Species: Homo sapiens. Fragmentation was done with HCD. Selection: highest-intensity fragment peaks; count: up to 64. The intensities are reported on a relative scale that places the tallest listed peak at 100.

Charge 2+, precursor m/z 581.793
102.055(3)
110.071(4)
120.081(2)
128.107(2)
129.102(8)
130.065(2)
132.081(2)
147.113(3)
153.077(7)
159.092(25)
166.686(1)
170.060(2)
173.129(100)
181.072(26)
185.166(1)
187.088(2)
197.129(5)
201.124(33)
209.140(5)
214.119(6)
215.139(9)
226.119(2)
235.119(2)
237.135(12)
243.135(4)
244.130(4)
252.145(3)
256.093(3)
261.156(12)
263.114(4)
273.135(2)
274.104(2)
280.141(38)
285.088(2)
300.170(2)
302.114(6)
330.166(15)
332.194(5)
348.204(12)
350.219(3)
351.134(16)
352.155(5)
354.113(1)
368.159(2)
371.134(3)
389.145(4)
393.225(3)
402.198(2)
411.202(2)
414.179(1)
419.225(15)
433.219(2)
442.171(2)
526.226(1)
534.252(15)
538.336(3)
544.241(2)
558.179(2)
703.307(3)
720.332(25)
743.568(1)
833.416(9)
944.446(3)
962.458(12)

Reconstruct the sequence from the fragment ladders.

A precursor at m/z 581.793 with charge 2+ means a neutral mass of 1161.571 Da.

y series, read from the C-terminus, beginning at water plus a proton (19.018):
y1 147.113: +128.095 = K
y2 261.156: +114.043 = N
y3 332.194: +71.038 = A
y4 419.225: +87.031 = S
y5 534.252: +115.027 = D
y6 720.332: +186.080 = W
y7 833.416: +113.084 = L/I
y8 962.458: +129.042 = E
From the last y ion to the whole peptide (MH+): 200.12 = possibly L/I + S, or T + V

The b ions, taken from the N-terminus, build up from a proton (1.007):
b2 201.124: +200.117 = possibly L/I + S, or T + V
b3 330.166: +129.042 = E

Result: <200.117>ELWDSANK, incomplete where a mass is shown. L stands for leucine or isoleucine, which have the same mass.

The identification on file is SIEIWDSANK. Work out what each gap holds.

SI accounts for the 200.117 gap (calc. 200.116).
Its calculated mass is 1161.567 Da, and the precursor gives 1161.571.

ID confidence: firm
Fragment ions:
  173.129 a_2
  201.124 b_2
  159.092 Imm-W
  720.332 y_6
  419.225 y_4
  534.252 y_5
  330.166 b_3
  962.458 y_8
  261.156 y_2
  833.416 y_7
  215.139 int. IE-CO
  129.102 y_1-H2O
  302.114 int. WD
  332.194 y_3
  352.155 y_6-NH3^2+
  244.130 y_2-NH3
  389.145 int. WDS
  243.135 int. IE
  944.446 y_8-H2O
  256.093 int. DSA-H2O
  703.307 y_6-NH3
  102.055 Imm-E
  147.113 y_1
  371.134 int. WDS-H2O
  402.198 y_4-NH3
  300.170 int. IW
  544.241 int. EIWD
  274.104 int. DSA